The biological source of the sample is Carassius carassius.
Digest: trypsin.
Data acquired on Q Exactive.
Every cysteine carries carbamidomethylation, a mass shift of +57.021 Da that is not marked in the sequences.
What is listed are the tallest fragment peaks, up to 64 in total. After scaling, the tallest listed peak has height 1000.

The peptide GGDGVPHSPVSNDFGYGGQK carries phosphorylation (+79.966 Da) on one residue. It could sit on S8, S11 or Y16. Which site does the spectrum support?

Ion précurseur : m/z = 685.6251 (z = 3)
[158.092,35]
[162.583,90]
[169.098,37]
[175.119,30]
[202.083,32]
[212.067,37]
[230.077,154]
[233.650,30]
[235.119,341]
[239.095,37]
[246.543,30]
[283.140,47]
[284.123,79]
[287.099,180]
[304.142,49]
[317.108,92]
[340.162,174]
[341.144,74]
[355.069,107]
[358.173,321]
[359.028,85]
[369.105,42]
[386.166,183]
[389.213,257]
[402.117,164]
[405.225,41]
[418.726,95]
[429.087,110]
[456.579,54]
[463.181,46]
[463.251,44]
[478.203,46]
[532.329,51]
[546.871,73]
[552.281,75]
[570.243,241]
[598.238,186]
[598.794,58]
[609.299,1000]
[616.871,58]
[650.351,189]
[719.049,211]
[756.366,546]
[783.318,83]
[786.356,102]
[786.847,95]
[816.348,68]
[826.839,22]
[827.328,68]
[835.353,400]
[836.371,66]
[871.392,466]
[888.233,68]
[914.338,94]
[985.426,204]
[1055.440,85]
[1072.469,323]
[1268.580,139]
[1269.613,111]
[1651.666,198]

The evidence from y10 at 1072.469 and y12 at 1268.580 fits S8 and not S11. Looking at y6 at 609.299, y7 at 756.366 and y8 at 871.392, the match is with S8, not with Y16. The modified residue is S8: GGDGVPHS[Phospho]PVSNDFGYGGQK.

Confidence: 99%
Marked peaks: 202.083 -> a3 | 212.067 -> b3-H2O | 230.077 -> b3 | 235.119 -> internal PH | 287.099 -> b4 | 317.108 -> internal SND | 358.173 -> a5 | 386.166 -> b5 | 389.213 -> y4 | 402.117 -> internal PHS[Phospho] | 552.281 -> y5 | 598.238 -> internal PHS[Phospho]PV | 609.299 -> y6 | 756.366 -> y7 | 786.356 -> b9-H3PO4 | 826.839 -> y15-NH3^2+ | 835.353 -> y15^2+ | 871.392 -> y8 | 985.426 -> y9 | 1055.440 -> y10-NH3 | 1072.469 -> y10 | 1268.580 -> y12